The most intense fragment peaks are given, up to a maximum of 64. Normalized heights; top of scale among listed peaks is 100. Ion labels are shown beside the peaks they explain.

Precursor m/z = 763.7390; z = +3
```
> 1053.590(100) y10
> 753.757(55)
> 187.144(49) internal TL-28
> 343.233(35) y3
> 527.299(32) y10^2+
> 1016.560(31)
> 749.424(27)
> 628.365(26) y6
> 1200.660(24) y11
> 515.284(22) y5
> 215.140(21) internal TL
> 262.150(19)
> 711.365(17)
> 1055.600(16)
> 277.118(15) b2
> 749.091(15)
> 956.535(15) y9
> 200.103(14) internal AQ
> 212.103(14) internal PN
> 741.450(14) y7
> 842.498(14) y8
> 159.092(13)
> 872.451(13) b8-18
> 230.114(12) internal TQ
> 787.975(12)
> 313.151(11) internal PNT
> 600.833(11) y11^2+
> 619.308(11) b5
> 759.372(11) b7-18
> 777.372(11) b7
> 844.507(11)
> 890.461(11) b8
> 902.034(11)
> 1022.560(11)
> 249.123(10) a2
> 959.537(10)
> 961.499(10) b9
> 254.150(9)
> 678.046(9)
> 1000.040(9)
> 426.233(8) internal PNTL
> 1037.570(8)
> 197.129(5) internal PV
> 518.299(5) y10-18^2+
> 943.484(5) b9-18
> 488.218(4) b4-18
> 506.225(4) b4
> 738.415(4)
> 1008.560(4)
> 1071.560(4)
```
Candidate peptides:
  FETQLGTLAQFPNTLLGDPVK (0.99)
Molecular formula: C105H165N25O32 | Precursor mass error: -4.4 ppm | Matched intensity: 65% | Bond coverage: 14 of 20 | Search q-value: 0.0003 | Source protein: Potassium voltage-gated channel subfamily A member 5 (Kcna5, Q61762) | Species: Mus musculus | Observed mass: 2288.195 Da | Order not shown by the fragments: F1-E2, T3-Q4, G6-T7, G17-D18, P19-K21

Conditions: Organism: Mus musculus. Conditions of this sample: material: brain. Proteins were subjected to digestion with trypsin. Data were collected on Q Exactive.